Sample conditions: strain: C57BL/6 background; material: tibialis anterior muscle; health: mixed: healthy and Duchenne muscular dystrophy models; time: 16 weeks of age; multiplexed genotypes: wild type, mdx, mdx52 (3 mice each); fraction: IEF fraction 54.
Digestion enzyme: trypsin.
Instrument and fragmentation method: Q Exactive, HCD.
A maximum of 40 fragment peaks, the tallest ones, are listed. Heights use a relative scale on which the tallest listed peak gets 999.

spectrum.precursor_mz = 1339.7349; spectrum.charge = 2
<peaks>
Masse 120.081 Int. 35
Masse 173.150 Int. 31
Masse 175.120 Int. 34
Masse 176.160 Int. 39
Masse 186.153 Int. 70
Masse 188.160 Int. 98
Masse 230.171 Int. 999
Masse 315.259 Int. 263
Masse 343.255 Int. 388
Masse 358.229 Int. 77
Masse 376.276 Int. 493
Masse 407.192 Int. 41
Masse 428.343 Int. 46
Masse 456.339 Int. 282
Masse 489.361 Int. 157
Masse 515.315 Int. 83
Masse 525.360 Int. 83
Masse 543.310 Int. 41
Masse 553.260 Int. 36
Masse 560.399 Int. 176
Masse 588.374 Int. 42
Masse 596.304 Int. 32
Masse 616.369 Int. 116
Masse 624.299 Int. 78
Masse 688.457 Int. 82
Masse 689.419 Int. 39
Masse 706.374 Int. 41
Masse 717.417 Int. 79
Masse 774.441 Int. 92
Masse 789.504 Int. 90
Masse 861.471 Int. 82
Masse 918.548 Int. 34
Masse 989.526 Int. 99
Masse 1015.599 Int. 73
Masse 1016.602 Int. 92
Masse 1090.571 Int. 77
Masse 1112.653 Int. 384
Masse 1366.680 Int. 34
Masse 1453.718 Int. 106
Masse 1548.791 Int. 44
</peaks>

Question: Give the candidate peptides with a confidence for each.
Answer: [+229.1629]-LLC[+57.0215]TGSQTFESLPPETQALK[+229.1629]
P(correct): 99%

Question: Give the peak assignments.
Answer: 120.08 immonium F | 230.17 tag ion | 315.26 a1 | 343.26 b1 | 376.28 y1 | 428.34 a2 | 456.34 b2 | 489.36 y2 | 553.26 internal PPETQ | 560.40 y3 | 588.37 a3 | 616.37 b3 | 624.30 internal PPETQA | 688.46 y4 | 689.42 a4 | 717.42 b4 | 774.44 b5 | 789.50 y5 | 861.47 b6 | 918.55 y6 | 989.53 b7 | 1015.60 y7 | 1016.60 y7 isotope | 1090.57 b8 | 1112.65 y8 | 1366.68 b10 | 1453.72 b11 | 1548.79 b12-H2O

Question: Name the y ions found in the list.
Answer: y1, y2, y3, y4, y5, y6, y7 and y8.

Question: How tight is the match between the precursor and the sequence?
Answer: Error in ppm: +5.6 (calculated m/z 1339.7274).

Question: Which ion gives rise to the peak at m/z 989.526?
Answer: The annotation at m/z 989.526 is b7, which stands for the first 7 residues (LLCTGSQ), charge 1+.

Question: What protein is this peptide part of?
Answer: Elongation factor-like GTPase 1 (Efl1, Q8C0D5), residues 377 to 396.